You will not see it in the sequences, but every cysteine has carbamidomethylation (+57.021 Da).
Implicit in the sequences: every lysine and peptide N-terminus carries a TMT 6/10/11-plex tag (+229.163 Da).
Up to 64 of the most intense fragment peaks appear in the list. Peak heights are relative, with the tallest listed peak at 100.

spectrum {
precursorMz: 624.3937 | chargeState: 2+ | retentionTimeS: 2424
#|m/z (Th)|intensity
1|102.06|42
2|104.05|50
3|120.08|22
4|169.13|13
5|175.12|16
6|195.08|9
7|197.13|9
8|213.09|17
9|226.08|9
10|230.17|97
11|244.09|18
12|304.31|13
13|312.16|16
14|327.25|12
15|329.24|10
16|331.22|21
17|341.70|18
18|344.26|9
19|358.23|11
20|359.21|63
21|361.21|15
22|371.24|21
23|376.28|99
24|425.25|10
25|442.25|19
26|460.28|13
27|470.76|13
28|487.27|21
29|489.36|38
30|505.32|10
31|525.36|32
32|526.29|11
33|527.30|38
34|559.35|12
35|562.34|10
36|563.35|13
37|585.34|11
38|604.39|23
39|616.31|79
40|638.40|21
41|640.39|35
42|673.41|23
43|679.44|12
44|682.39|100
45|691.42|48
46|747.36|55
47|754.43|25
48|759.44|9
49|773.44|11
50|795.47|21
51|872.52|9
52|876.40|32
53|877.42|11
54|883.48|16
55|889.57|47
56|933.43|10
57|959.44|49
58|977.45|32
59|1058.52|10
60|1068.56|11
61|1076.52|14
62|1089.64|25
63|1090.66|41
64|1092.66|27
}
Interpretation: MVVAELK, probability 80% or other, probability 20%
Fragment assignments: imm(E) 102.06 | imm(M) 104.05 | whole tag 230.17 | b1 361.21 | y1 376.28 | b2 460.28 | y2 489.36 | b3 559.35 | b5 759.44 | b6 872.52

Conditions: The sample is from Rattus norvegicus. Experimental condition: material: adenohypophysis; multiplexed conditions: negative control and GnRH (gonadorelin) treated. Digested with trypsin. Instrument = Q Exactive HF; fragmentation = HCD.